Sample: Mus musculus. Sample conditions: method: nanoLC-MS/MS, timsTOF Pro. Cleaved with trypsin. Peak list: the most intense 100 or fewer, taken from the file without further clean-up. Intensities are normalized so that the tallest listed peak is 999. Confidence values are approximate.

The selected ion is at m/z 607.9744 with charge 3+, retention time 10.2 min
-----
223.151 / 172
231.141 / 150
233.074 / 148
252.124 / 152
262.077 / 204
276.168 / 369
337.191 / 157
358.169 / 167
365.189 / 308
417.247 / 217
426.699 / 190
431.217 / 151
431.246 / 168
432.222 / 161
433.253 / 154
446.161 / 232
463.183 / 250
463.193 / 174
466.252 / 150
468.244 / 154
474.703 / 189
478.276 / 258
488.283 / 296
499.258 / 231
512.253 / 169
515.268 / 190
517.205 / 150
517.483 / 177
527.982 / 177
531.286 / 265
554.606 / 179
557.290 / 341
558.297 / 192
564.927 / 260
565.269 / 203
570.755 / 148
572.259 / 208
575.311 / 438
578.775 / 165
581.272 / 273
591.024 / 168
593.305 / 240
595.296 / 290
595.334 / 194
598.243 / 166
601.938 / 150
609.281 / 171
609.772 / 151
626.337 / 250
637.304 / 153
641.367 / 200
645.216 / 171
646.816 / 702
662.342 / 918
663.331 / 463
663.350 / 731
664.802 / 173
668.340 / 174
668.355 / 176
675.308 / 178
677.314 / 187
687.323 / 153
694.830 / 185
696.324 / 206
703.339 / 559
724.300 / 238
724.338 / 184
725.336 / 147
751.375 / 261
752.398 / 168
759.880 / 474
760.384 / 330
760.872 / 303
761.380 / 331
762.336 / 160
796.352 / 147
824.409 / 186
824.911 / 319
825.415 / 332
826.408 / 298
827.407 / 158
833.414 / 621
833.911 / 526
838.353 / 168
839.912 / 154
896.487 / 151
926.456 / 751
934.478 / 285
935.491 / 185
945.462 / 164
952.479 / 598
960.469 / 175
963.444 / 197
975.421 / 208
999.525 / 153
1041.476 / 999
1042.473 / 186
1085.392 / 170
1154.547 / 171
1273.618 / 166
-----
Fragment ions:
y5 488.283
y6 +S 575.311
y7 +S 662.342
y9 +TY 926.456
y10 +D 1041.476
y11 +L 1154.547
y13²⁺ +NH 703.339
y14²⁺ +I 759.880
y15²⁺ +F 833.414
b3 +[+57.0215]-VFI 417.247
b4 +N 531.286
b5 +H 668.355
b8²⁺ +LDT 499.258
b12²⁺ 696.324
y12-H2O 1273.618
y12-H2O²⁺ 637.304
y13-NH3²⁺ 694.830
y14-NH3²⁺ 751.375
y15-H2O²⁺ 824.409
y15-NH3²⁺ 824.911
b12-H2O²⁺ 687.323
a2 276.168
internal-INH 365.189
internal-INHL 478.276
y7 isotope 663.350
y14²⁺ isotope 760.384
y15-NH3²⁺ isotope 825.415
y15²⁺ isotope 833.911
y10 isotope 1042.473
Proposed sequence: [+57.0215]-VFINHLDTYSSGNIGK - 90%
Modified residues: carbamidomethylation on the N-terminus
Molecular formula: C81H124N22O26
Error: -2.4 ppm
Share of listed intensity explained: 42%
Backbone bonds with an ion: 12 of 15
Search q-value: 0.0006
From protein: Adenylate kinase 7 (Ak7, F8WIC0)
Protein positions: 19-34
Organism: Mus musculus
Observed mass: 1820.901 Da